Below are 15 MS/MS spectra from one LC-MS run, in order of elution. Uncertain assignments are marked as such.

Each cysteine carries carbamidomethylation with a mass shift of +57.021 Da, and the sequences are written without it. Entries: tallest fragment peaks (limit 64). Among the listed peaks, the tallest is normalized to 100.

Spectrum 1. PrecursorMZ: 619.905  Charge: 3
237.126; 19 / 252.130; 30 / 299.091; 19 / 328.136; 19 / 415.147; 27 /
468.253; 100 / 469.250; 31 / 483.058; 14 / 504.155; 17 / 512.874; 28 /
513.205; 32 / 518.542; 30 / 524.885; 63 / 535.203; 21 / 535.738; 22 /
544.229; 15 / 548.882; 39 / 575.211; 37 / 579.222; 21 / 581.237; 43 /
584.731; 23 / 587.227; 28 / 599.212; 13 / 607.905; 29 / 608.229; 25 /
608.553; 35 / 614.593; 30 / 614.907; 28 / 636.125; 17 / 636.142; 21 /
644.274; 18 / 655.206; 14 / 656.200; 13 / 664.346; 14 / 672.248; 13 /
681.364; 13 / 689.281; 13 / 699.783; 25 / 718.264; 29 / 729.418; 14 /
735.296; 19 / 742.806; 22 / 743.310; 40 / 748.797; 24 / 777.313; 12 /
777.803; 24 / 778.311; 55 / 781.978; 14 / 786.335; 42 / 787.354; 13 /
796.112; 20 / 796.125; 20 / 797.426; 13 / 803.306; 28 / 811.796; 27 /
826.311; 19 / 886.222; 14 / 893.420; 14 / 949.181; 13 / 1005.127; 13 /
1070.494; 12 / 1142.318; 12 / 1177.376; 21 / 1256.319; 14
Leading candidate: STSS[Phospho]ETDCNDNVPSHK
ID confidence: 60%
Other contenders: STSSET[Phospho]DCNDNVPSHK (20%); STS[Phospho]SETDCNDNVPSHK (5%)
These differ only in where the modification sits.
Peak annotations (first sequence):
468.253	y4
681.364	y6
535.738	y9++
664.346	y6-NH3
893.420	y8-NH3
584.731	y10-NH3++
699.783	y12-NH3++
742.806	y13-H3PO4++
786.335	y14-H3PO4++
826.311	y14-H2O++
655.206	b6-H2O
743.310	y13-H3PO4++ isotope

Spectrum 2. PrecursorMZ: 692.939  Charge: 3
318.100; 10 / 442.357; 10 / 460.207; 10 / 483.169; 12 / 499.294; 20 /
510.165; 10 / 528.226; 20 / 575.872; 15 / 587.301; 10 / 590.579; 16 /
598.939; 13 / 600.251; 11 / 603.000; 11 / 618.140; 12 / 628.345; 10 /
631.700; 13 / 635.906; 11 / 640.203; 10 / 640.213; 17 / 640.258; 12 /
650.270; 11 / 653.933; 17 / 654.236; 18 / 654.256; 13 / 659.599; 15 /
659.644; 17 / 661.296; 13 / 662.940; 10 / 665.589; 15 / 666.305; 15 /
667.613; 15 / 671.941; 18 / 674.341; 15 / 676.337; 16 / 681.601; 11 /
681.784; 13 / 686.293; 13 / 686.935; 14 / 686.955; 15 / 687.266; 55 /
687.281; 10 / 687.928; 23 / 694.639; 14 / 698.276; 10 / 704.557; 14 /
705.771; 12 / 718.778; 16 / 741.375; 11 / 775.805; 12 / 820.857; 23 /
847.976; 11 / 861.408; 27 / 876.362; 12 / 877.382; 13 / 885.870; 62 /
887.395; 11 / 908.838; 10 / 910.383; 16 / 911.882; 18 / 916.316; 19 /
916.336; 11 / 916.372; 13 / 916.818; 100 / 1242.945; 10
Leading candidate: CMM[Oxidation]AQY[Phospho]NRHDSPEDVK
ID confidence: 30%
Other contenders: CM[Oxidation]MAQY[Phospho]NRHDSPEDVK (25%)
These differ only in where the modification sits.
Peak annotations (first sequence):
587.301	y5
674.341	y6
916.316	b14++
775.805	y12-NH3++
686.935	p-H2O+++
687.266	p-NH3+++

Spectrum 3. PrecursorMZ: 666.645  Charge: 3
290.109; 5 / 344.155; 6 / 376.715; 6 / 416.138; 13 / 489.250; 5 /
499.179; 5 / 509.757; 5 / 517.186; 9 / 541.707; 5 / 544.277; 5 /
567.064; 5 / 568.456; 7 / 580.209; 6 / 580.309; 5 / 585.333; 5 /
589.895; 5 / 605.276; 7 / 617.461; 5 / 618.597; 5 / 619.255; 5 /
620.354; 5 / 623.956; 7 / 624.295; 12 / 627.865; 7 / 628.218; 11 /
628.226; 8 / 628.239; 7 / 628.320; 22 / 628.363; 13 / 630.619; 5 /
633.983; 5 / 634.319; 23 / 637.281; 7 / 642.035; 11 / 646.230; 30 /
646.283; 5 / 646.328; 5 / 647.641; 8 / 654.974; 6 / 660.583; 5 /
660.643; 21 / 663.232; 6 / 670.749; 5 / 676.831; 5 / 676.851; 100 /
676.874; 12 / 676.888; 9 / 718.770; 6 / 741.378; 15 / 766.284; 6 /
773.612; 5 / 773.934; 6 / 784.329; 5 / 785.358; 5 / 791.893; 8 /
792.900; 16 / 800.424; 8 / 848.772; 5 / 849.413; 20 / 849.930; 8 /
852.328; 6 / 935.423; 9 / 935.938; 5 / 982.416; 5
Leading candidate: GAGDDTEPPAAPARPRS[Phospho]PR
ID confidence: 90%
Theoretical neutral mass: 1996.9116 Da | Explained intensity: 51%
Peak annotations:
544.277	y9++
628.320	y11++
676.851	y12++
741.378	y13++
791.893	y14++
849.413	y15++
935.423	y17++
623.956	y17+++
416.138	b5
517.186	b6
646.230	b7
982.416	b11
627.865	y12-H3PO4++
800.424	y15-H3PO4++
499.179	b6-H2O
628.218	b7-H2O
633.983	p-H3PO4+++
660.643	p-H2O+++
624.295	y17+++ isotope

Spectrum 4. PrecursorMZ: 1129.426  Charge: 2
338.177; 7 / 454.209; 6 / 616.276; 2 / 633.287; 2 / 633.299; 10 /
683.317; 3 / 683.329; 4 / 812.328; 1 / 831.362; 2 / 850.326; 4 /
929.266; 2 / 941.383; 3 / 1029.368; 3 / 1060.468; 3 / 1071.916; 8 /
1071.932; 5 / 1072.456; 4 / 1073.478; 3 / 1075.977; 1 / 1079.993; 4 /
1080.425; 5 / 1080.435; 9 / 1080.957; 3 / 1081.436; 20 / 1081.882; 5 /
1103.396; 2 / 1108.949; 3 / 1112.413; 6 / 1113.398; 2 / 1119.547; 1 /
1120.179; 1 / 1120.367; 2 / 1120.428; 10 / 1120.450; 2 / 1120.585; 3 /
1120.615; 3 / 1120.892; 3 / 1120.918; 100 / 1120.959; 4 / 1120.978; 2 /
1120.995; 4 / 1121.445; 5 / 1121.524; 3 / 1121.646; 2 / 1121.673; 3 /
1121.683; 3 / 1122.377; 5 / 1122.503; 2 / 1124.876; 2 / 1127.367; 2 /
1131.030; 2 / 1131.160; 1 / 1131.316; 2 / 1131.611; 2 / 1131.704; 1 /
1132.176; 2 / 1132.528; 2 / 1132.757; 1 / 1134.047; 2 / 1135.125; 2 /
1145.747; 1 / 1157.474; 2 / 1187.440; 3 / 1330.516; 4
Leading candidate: QKFNDSEGDDT[Phospho]EETEDYR
ID confidence: 80%
Other contenders: QKFNDS[Phospho]EGDDTEETEDYR (5%)
These differ only in where the modification sits.
Peak annotations (first sequence):
338.177	y2
812.328	y6
941.383	y7
1122.377	y8
633.299	b5
616.276	b5-NH3
831.362	b7-H2O
1080.435	p-H3PO4++
1120.892	p-NH3++

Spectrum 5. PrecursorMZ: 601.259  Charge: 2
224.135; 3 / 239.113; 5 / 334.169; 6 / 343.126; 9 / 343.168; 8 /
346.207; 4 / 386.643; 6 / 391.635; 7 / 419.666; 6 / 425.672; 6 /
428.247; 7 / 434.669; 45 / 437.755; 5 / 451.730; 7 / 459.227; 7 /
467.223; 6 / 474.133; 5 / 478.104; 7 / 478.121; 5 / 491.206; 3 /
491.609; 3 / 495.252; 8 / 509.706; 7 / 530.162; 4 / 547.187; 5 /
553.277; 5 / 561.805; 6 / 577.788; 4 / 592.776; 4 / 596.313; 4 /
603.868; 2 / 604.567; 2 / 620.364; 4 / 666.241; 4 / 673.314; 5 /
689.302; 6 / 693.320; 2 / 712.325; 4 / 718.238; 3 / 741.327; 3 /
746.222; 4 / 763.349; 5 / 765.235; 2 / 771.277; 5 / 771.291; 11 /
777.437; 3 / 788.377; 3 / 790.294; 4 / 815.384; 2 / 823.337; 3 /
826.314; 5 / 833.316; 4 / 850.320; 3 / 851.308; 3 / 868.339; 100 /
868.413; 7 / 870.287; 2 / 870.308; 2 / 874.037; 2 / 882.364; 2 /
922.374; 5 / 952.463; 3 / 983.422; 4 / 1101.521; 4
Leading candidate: GYLPSHY[Phospho]ER
ID confidence: 95%
Theoretical neutral mass: 1200.4965 Da | Explained intensity: 17%
Peak annotations:
547.187	y3
771.277	y5
434.669	y6++
491.206	y7++
530.162	y3-NH3
666.241	y4-H2O
850.320	y6-H2O
851.308	y6-NH3

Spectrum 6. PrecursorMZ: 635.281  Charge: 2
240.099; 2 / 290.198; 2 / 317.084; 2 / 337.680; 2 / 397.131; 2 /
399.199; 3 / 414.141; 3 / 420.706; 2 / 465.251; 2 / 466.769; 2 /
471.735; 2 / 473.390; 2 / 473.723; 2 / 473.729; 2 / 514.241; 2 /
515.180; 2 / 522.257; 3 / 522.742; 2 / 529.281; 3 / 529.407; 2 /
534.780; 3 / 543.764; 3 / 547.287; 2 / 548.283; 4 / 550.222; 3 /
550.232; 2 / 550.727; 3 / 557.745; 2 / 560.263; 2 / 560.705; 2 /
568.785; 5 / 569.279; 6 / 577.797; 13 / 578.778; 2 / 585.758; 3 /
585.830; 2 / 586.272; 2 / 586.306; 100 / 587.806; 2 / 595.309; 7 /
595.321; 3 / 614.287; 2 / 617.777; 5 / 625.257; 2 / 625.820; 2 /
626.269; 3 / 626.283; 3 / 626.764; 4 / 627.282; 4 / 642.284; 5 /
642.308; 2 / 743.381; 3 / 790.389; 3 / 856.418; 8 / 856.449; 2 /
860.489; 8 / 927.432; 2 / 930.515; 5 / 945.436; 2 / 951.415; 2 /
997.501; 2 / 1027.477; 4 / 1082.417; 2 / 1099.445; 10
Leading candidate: GIY[Phospho]TLNEHDK
ID confidence: 99%
Theoretical neutral mass: 1268.5438 Da | Explained intensity: 16%
Peak annotations:
399.199	y3
642.284	y5
856.418	y7
1099.445	y8
550.222	y8++
414.141	b3
515.180	b4
625.257	y5-NH3
1082.417	y8-NH3
626.269	p-H2O++
626.764	p-NH3++
550.727	y8++ isotope

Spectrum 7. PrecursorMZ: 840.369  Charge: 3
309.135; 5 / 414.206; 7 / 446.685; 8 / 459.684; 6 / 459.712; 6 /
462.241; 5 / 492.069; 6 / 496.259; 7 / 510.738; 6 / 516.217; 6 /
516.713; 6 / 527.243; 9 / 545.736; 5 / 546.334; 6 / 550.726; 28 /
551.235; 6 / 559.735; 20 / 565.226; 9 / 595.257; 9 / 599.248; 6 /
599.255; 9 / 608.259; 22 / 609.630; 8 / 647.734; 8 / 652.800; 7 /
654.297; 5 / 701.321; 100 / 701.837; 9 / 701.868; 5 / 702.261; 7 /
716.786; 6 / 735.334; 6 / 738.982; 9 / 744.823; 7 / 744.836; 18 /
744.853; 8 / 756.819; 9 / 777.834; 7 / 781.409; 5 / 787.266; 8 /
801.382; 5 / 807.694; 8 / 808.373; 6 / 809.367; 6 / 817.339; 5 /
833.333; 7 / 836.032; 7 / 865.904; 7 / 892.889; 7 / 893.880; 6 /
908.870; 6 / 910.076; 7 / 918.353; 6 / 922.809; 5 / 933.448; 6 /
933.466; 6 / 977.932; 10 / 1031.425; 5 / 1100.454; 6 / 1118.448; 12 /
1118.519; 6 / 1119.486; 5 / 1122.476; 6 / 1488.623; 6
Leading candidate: REQS[Phospho]HAEISPPAESGQAVEECK
ID confidence: 90%
Theoretical neutral mass: 2518.0795 Da | Explained intensity: 57%
Peak annotations:
565.226	y4
735.334	y6
652.800	y12++
701.321	y13++
744.836	y14++
801.382	y15++
865.904	y16++
414.206	b3
918.353	b7
459.684	b7++
1031.425	b8
516.217	b8++
1118.448	b9
559.735	b9++
608.259	b10++
756.819	b13++
892.889	b16++
977.932	b18++
595.257	y11-H2O++
933.448	b8-H3PO4
1100.454	b9-H2O
510.738	b9-H3PO4++
550.726	b9-H2O++
599.255	b10-H2O++
807.694	p-H3PO4+++

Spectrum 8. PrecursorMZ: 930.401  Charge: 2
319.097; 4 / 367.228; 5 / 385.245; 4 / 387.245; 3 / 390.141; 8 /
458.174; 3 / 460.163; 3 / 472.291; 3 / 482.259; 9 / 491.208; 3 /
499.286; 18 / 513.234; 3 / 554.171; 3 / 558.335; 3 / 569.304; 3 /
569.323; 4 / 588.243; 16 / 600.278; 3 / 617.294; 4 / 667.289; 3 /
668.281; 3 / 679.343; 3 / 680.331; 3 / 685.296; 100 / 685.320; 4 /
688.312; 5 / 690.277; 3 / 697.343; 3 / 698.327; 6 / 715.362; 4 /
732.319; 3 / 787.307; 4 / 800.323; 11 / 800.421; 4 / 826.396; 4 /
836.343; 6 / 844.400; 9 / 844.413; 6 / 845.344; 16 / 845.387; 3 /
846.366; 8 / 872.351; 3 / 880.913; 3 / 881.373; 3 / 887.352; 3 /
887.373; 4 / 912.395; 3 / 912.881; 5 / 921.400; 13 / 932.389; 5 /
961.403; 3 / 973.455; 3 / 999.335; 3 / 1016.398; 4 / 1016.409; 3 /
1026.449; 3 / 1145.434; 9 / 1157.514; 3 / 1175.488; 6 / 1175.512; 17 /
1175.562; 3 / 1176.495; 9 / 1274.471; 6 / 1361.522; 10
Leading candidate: VATLNSEEESDPPTY[Phospho]K
ID confidence: 99%
Theoretical neutral mass: 1858.7874 Da | Explained intensity: 69%
Peak annotations:
390.141	y2
588.243	y4
685.296	y5
800.323	y6
887.352	y7
1016.398	y8
1145.434	y9
1274.471	y10
1361.522	y11
845.344	y14++
385.245	b4
499.286	b5
715.362	b7
844.400	b8
973.455	b9
1175.512	b11
667.289	y5-H2O
668.281	y5-NH3
836.343	y14-H2O++
872.351	y15-NH3++
367.228	b4-H2O
482.259	b5-NH3
569.304	b6-NH3
697.343	b7-H2O
698.327	b7-NH3
826.396	b8-H2O
1157.514	b11-H2O
921.400	p-H2O++

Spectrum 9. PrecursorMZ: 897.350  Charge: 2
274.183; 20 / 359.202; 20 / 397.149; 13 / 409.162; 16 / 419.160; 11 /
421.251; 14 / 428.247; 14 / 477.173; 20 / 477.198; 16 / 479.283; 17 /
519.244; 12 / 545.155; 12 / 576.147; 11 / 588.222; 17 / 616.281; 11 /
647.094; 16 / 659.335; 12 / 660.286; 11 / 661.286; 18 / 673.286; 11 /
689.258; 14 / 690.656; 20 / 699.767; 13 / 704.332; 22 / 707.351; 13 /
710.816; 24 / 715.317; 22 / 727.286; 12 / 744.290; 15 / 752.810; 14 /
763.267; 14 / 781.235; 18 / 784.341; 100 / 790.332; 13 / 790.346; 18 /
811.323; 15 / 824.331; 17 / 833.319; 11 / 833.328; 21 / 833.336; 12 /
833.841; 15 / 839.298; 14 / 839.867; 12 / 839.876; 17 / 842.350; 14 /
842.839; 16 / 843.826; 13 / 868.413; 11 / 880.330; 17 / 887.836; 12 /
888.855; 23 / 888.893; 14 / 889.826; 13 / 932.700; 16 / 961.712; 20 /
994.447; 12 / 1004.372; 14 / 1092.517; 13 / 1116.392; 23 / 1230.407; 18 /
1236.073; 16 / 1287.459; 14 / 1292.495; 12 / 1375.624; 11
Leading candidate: MSAEELENQY[Phospho]CPSR
ID confidence: 85%
Theoretical neutral mass: 1792.6798 Da | Explained intensity: 12%
Peak annotations:
359.202	y3
519.244	y4
1004.372	y7
419.160	b4
661.286	b6
790.332	b7
1116.392	y8-NH3
744.290	y11-NH3++

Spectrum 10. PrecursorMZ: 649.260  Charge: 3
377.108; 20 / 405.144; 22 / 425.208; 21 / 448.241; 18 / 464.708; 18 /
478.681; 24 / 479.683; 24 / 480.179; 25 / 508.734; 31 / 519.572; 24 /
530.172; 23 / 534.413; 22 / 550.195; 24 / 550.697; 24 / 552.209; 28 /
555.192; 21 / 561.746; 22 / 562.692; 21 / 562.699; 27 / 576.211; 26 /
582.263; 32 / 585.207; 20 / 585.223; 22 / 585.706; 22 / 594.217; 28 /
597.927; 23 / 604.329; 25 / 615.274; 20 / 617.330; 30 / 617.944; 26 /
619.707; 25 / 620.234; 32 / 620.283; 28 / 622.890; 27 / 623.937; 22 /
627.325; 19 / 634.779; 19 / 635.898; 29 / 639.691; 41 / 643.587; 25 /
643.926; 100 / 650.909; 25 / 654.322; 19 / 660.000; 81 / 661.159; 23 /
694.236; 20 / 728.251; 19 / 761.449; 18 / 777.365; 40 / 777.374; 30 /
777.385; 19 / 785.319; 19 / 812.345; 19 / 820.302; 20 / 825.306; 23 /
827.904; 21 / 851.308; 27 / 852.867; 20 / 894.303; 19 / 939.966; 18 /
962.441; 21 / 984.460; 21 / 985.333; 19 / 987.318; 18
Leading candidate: DGTGHY[Phospho]LCNACGLYHK
ID confidence: 85%
Theoretical neutral mass: 1944.7648 Da | Explained intensity: 12%
Peak annotations:
617.330	y5
777.374	y6
962.441	y8
561.746	y9++
585.207	b10++
576.211	b10-H2O++
643.587	p-NH3+++
585.706	b10++ isotope

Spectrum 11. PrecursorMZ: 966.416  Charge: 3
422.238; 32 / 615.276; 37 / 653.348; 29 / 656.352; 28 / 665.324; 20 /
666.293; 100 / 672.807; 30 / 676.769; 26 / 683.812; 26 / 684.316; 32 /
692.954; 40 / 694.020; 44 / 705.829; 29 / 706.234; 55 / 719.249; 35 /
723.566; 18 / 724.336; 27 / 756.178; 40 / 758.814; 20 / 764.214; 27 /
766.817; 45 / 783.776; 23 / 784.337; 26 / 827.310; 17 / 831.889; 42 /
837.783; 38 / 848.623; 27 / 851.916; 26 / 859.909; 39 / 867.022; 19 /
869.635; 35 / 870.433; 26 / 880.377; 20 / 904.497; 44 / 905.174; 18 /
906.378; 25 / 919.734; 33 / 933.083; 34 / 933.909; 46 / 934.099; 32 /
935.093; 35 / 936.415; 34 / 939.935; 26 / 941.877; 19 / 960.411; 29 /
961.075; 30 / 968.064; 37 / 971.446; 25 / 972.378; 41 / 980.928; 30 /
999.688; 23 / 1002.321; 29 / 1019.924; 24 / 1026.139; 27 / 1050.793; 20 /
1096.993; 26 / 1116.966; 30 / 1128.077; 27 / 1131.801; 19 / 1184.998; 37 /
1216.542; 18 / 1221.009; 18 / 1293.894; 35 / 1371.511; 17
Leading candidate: KNS[Phospho]VHEQEAINSDPELSNCENFQK
ID confidence: 50%
Other contenders: KNSVHEQEAINS[Phospho]DPELSNCENFQK (25%); KNSVHEQEAINSDPELS[Phospho]NCENFQK (15%)
These differ only in where the modification sits.
Peak annotations (first sequence):
422.238	y3
665.324	y5
784.337	y13++
1216.542	b10
766.817	b13++
936.415	b16++
1116.966	b19++
960.411	p-H2O+++

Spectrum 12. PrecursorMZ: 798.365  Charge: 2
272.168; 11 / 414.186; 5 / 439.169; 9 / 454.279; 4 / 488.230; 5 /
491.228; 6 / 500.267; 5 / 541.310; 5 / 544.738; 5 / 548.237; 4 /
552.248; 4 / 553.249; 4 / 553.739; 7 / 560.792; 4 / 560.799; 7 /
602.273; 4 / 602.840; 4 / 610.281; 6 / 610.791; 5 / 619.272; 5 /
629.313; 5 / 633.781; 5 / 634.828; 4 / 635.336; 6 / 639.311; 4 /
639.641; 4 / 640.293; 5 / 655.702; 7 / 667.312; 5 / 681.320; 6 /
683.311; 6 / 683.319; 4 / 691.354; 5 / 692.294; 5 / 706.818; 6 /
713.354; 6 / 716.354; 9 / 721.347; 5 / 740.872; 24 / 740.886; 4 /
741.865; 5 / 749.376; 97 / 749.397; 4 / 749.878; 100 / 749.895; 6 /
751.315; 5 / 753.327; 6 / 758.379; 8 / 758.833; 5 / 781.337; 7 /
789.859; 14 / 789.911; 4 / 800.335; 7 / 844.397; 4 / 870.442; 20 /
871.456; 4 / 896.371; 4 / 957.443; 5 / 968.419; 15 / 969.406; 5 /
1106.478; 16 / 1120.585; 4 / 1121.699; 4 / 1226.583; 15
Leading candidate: TEFLHSQNSLS[Phospho]PR
ID confidence: 99%
Theoretical neutral mass: 1594.7141 Da | Explained intensity: 54%
Peak annotations:
272.168	y2
439.169	y3
552.248	y4
753.327	y6
968.419	y8
553.249	y9++
683.319	y11++
957.443	b8
454.279	y4-H3PO4
541.310	y5-H3PO4
870.442	y8-H3PO4
1120.585	y10-H3PO4
560.799	y10-H3PO4++
1226.583	b11-H3PO4
749.376	p-H3PO4++
789.859	p-NH3++
749.878	p-H3PO4++ isotope

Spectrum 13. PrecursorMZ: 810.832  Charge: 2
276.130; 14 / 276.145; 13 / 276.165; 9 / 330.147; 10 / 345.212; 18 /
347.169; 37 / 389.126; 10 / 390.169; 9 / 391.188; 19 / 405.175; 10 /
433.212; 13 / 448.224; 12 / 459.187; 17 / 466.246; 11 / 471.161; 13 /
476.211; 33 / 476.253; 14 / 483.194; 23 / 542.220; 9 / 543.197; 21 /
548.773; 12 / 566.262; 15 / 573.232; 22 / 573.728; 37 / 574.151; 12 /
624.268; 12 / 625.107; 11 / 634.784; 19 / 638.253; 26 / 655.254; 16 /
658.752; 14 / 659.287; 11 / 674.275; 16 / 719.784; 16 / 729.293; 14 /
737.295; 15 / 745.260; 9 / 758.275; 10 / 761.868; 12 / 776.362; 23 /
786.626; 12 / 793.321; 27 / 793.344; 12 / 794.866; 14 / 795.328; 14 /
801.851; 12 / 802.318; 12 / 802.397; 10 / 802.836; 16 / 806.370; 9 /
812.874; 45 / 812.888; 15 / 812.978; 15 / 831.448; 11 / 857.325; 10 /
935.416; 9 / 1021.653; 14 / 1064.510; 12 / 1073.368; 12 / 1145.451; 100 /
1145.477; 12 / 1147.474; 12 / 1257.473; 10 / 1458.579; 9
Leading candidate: FQAEPY[Phospho]GLEDDTR
ID confidence: 99%
Theoretical neutral mass: 1619.6505 Da | Explained intensity: 28%
Peak annotations:
276.165	y2
391.188	y3
1145.451	y9
573.232	y9++
737.295	y12++
276.130	b2
347.169	b3
476.211	b4
1257.473	y10-NH3
330.147	b3-NH3
459.187	b4-NH3
802.318	p-NH3++

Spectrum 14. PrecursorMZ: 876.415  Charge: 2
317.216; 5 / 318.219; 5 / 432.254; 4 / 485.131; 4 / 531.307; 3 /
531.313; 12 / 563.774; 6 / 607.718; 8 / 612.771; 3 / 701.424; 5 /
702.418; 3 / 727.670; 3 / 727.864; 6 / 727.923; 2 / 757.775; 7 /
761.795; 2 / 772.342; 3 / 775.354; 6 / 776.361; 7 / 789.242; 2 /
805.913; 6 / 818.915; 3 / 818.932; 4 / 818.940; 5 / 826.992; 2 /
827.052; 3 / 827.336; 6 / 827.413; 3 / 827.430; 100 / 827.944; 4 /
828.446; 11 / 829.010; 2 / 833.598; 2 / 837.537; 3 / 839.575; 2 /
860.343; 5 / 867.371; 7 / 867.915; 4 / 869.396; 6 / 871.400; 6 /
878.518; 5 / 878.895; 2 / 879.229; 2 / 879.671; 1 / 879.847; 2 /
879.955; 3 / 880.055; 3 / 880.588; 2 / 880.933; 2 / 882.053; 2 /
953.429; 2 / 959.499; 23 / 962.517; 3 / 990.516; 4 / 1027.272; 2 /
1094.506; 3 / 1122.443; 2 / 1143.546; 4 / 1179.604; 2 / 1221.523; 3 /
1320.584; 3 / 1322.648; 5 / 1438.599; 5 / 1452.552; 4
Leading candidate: VTS[Phospho]RGPDEEAVVDLGK
ID confidence: 80%
Other contenders: VT[Phospho]SRGPDEEAVVDLGK (10%)
These differ only in where the modification sits.
Peak annotations (first sequence):
317.216	y3
531.313	y5
701.424	y7
959.499	y9
776.361	y14++
1122.443	b10
1221.523	b11
1320.584	b12
953.429	b9-H3PO4
827.430	p-H3PO4++
867.915	p-NH3++

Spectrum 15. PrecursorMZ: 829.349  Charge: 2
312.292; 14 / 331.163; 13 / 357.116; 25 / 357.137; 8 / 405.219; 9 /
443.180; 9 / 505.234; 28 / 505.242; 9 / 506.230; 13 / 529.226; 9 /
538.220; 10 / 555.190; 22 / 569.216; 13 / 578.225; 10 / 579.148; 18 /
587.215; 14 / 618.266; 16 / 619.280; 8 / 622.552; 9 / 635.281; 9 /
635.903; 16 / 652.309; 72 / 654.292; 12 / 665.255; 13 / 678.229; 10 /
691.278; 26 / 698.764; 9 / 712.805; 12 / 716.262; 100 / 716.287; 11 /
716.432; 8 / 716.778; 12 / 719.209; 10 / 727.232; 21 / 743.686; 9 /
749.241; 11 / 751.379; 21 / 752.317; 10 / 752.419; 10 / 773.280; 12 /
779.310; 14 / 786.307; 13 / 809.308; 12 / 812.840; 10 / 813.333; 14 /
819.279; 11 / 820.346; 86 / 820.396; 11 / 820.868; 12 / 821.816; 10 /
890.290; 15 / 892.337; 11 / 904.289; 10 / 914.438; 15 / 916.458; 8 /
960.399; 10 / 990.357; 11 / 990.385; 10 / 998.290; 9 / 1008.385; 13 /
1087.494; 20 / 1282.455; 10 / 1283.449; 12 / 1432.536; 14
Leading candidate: QSLY[Phospho]GDYVFDTNR
ID confidence: 75%
Other contenders: QS[Phospho]LYGDYVFDTNR (15%)
These differ only in where the modification sits.
Peak annotations (first sequence):
505.234	y4
652.309	y5
751.379	y6
914.438	y7
665.255	y10++
635.281	y5-NH3
506.230	y8-H2O++
712.805	y11-H2O++
555.190	b4-NH3
727.232	b6-NH3
890.290	b7-NH3
820.346	p-H2O++
579.148	internal-Y[Phospho]GDY

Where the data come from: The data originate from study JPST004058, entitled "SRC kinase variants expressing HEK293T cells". organism=Homo sapiens. Experimental condition: strain: HEK293T; material: cell lysate; extract: TiO2 phosphopeptide enrichment. The peptides result from digestion with trypsin.